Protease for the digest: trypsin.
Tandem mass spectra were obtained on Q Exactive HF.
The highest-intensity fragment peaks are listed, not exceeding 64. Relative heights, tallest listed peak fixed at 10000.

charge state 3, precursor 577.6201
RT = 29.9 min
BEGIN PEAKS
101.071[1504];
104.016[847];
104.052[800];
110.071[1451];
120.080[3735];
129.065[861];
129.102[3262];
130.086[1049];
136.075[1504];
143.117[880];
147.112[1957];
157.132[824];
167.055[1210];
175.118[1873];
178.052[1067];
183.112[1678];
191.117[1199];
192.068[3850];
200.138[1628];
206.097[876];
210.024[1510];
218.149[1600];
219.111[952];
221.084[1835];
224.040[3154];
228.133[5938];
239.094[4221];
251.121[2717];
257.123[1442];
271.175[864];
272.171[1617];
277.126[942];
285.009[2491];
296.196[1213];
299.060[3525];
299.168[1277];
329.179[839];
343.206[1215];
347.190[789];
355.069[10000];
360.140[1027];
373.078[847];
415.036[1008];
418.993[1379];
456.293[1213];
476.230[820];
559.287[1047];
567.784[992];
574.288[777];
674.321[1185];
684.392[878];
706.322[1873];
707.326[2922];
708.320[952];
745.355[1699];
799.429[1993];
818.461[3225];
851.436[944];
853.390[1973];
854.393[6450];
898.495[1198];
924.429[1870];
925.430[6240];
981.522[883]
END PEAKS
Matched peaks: immonium Q (101.071); immonium M (104.052); immonium H (110.071); immonium F (120.080); immonium Y (136.075); y1 (175.118); a2 (251.121); y2 (272.171); y3 (343.206); y4 (456.293); y7 (818.461); y8 (981.522)
Putative peptide: MFTNGAQYPQHLAPR (very likely)
Mods: none | Mass error: +1.5 ppm | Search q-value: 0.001